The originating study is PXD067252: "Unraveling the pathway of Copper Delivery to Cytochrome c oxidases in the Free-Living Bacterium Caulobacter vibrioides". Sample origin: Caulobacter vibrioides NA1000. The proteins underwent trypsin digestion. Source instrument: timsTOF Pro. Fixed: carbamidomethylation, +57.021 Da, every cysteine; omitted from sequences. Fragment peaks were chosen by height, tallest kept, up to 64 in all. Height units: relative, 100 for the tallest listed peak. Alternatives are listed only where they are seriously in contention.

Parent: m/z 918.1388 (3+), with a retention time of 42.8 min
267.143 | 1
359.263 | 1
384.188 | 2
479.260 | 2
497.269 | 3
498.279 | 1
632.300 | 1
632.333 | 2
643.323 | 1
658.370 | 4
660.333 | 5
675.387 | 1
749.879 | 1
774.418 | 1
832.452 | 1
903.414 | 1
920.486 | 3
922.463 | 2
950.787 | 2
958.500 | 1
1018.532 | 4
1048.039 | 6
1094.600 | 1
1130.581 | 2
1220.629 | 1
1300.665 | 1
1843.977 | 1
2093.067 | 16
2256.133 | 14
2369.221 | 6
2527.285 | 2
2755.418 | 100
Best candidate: GPASALYGSDGLAGSVSFITKDPSDIVK
Chance of being right: 90%
Other possibilities: none found
Chemical formula: C122H194N30O42
Calculated monoisotopic mass: 2751.3967 Da
Matched intensity: 35%
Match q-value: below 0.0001
Protein: TonB-dependent outer membrane channel HutA (hutA, A0A0H3CA06)
Location: 156-183
Organism: Caulobacter vibrioides
Measured neutral mass: 2751.395 Da
Matched peaks: y3 = 359.263 | b5 = 384.188 | b6-H2O = 479.260 | b6 = 497.269 | y6 = 658.370 | b7 = 660.333 | y16++ = 832.452 | y20++ = 1018.532 | b22++ = 1048.039 | y24++ = 1220.629 | y21 = 2093.067 | y22 = 2256.133 | y23 = 2369.221 | y25 = 2527.285